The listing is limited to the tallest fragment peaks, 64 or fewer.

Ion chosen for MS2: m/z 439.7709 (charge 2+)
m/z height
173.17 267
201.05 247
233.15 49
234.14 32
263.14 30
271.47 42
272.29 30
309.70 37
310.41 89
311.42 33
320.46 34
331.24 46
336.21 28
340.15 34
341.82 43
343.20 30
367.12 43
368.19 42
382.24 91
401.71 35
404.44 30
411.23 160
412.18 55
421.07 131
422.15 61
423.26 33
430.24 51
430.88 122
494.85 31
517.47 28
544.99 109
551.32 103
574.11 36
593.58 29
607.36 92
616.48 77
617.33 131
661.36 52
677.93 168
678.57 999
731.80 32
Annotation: 331.24 is y3+, 607.36 is y5+, 678.57 is y6+, 201.05 is b2+, 173.17 is a2+, 430.88 is prec-H2O++
Suggested sequence: SLAYLIAK, very likely, 85%
Modifications: none | Elemental formula: C42H71N9O11 | Calculated mass: 877.5273 Da | Precursor mass error: -0.1 ppm | Matched intensity: 47% | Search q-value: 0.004 | From protein: Aspartate carbamoyltransferase, chloroplastic (PYRB, Q9LD61) | Location: 225-232 | Species: Oryza sativa | Measured neutral mass: 877.527 Da | Order not shown by the fragments: S1-L2, Y4-L5, I6-K8

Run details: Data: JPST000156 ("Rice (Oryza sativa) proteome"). The sample was taken from Oryza sativa. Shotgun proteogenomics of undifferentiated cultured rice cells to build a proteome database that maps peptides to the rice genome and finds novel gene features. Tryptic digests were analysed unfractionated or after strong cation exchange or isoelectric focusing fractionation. Tryptic digests of cultured rice cell proteins, optionally fractionated by SCX or IEF; nanoLC-MS/MS on an LTQ Orbitrap hybrid ion trap-orbitrap. For digestion, trypsin was used. Tandem mass spectra were obtained on LTQ Orbitrap. Expect fragment mass errors of up to 0.5 m/z.